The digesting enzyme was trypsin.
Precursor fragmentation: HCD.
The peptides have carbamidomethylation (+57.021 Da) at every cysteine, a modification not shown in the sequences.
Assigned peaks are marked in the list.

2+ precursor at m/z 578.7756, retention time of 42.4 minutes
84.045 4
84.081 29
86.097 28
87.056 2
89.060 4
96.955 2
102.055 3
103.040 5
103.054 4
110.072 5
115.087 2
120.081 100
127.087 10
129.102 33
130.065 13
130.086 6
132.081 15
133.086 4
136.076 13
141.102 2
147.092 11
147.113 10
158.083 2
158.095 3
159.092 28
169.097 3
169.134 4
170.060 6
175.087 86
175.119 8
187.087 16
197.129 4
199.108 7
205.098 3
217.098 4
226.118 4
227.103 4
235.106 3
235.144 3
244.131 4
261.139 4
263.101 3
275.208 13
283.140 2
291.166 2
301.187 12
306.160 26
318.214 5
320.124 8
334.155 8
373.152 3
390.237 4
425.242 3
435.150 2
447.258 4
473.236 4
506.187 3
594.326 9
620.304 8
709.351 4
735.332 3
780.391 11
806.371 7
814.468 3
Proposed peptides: unassigned